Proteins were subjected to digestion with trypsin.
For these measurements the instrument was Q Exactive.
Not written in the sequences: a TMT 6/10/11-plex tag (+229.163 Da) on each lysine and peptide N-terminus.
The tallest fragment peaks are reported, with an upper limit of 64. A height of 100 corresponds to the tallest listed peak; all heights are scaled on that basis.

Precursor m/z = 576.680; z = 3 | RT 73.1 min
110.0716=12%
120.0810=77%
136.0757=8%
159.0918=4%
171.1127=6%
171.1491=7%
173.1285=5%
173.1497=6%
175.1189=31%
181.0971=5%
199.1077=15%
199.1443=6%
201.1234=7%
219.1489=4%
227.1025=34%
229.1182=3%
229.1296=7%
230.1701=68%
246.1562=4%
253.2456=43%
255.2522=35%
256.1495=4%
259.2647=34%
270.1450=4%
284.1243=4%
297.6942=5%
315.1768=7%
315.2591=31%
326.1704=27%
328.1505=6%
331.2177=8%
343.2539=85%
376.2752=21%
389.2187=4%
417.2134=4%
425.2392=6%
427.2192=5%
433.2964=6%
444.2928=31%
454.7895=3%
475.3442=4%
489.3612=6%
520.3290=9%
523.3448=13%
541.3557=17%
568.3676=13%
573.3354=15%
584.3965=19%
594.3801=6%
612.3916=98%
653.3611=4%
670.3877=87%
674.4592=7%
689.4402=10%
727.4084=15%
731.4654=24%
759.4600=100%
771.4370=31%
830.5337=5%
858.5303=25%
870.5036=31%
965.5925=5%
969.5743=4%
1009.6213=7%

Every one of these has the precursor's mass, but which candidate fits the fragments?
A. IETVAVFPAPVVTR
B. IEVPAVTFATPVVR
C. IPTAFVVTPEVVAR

Pick C, IPTAFVVTPEVVAR.

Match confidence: very high
Fragment annotation: 120.08 [imm. F] | 171.11 [int(VA)] | 171.15 [int(VV-CO)] | 173.13 [int(VT-CO)] | 175.12 [y1] | 181.10 [int(PT-H2O)] | 199.11 [int(PT)] | 199.14 [int(VV)] | 201.12 [int(VT)] | 227.10 [int(PE)] | 229.12 [int(EV)] | 229.13 [y2-NH3] | 230.17 [intact tag] | 246.16 [y2] | 270.15 [int(PTA)] | 315.26 [a1] | 326.17 [int(PEV)] | 328.15 [int(TPE)] | 343.25 [b1] | 417.21 [int(PTAF)] | 425.24 [int(PEVV)] | 427.22 [int(VTPE)] | 444.29 [y4] | 523.34 [b3-H2O] | 541.36 [b3] | 573.34 [y5] | 584.40 [a4] | 594.38 [b4-H2O] | 612.39 [b4] | 653.36 [y6-NH3] | 670.39 [y6] | 731.47 [a5] | 759.46 [b5] | 771.44 [y7] | 830.53 [a6] | 858.53 [b6] | 870.50 [y8] | 969.57 [y9]